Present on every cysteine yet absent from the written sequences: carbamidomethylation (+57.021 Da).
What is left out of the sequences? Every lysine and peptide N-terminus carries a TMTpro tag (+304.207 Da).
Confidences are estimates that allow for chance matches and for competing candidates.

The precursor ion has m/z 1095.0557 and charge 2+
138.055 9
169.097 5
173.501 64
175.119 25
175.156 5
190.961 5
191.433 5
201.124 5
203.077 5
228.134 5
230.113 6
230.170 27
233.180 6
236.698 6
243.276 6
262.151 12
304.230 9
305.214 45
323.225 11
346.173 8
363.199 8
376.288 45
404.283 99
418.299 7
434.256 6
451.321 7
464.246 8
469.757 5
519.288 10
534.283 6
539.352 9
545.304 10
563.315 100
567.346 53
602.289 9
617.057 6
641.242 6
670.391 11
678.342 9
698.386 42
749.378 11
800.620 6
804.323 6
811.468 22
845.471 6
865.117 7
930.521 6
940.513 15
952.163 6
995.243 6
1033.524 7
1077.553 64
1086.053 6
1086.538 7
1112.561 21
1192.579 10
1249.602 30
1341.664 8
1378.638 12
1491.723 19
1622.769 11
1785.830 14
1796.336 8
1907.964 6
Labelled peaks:
175.119: y1
262.151: y2
363.199: y3
464.246: y4
563.315: y5
678.342: y6
749.378: y7
1077.553: y10
1192.579: y11
1249.602: y12
1378.638: y13
1491.723: y14
1622.769: y15
1785.830: y16
404.283: b1
567.346: b2
698.386: b3
811.468: b4
940.513: b5
1112.561: b7
1341.664: b9
346.173: y3-NH3
545.304: y5-H2O
376.288: a1
539.352: a2
670.391: a3
1086.053: prec-H2O^2+
1086.538: prec-NH3^2+
201.124: VT internal
228.134: QV internal
230.113: TQ internal
305.214: intact tag
Rank 1: VYMLEGDTQVADVTTSR (99%)
Modifications: only the fixed ones
Molecular formula: C87[13C]7H154N22[15N]2O33S
Monoisotopic mass: 2188.1006 Da
Matched intensity: 72%
Bonds covered: 15 of 16
Organism: Rattus norvegicus
Order not shown by the fragments: T8-Q9

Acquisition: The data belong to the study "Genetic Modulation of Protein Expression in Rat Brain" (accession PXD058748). Organism: Rattus norvegicus. Digested with trypsin. MS instrument: Orbitrap Fusion | fragmentation: HCD.